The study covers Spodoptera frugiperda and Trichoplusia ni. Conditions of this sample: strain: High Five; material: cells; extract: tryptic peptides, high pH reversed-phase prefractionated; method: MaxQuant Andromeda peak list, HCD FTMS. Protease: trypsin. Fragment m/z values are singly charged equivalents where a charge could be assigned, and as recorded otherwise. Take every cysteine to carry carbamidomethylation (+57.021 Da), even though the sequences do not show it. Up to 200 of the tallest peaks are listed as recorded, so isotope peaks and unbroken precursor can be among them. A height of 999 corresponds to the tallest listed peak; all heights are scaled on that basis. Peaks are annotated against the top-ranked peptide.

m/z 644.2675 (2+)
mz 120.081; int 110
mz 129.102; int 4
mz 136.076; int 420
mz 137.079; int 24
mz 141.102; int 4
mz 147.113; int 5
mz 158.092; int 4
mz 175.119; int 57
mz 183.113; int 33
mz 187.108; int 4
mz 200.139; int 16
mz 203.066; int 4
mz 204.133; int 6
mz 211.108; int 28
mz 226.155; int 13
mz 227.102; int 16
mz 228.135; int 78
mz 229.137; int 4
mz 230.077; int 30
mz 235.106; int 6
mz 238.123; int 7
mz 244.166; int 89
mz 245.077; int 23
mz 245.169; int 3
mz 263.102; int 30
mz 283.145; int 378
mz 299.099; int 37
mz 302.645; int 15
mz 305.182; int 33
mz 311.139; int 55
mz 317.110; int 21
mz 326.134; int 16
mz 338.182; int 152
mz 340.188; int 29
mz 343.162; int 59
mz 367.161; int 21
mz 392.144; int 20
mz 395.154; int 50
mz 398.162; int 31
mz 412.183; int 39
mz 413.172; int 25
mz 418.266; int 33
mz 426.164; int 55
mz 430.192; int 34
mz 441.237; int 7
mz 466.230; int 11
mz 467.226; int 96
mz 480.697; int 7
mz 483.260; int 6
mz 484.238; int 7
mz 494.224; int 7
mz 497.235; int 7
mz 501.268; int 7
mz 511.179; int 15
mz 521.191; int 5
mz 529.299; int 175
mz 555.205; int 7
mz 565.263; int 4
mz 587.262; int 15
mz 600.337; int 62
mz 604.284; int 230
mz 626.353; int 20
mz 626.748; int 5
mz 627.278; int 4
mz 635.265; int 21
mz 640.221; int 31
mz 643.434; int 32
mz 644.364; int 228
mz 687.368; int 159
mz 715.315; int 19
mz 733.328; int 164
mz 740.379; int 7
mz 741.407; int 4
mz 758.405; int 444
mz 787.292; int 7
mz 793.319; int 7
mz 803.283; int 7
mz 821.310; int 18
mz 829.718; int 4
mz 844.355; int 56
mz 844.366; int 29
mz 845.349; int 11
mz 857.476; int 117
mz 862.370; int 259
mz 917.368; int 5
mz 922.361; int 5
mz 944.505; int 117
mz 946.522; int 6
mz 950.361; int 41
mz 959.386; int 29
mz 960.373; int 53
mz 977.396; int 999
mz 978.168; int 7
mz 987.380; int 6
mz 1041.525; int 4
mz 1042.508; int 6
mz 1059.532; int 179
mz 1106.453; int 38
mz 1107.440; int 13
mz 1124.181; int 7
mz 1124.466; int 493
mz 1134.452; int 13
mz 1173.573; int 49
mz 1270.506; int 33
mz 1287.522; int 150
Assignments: 175.12 y1 | 338.18 y2 | 467.23 y3 | 604.28 y4 | 302.65 y4 2+ | 733.33 y5 | 862.37 y6 | 977.40 y7 | 1124.47 y8 | 311.14 b2 | 426.16 b3 | 555.21 b4 | 821.31 b6 | 950.36 b7 | 158.09 y1-NH3 | 587.26 y4-NH3 | 715.32 y5-H2O | 844.36 y6-H2O | 959.39 y7-H2O | 960.37 y7-NH3 | 1106.45 y8-H2O | 1107.44 y8-NH3 | 283.15 a2 | 793.32 a6 | 922.36 a7 | 635.27 precursor-H2O 2+ | 1287.52 precursor | 235.11 FD-CO internal | 245.08 DE internal | 263.10 FD internal | 392.14 FDE internal | 511.18 DEEH internal | 521.19 FDEE internal | 120.08 imm. F | 136.08 imm. Y | 137.08 imm. Y isotope
Sequence: YFDEEHEYR (almost certain, 99%)
Mods: none
Monoisotopic mass: 1286.5204 Da
Precursor mass error: +0.1 ppm
Bond coverage: 8 of 8
Protein: Cyclin-dependent kinases regulatory subunit (LOC113503081, A0A7E5WIT3)
Taxon: Trichoplusia ni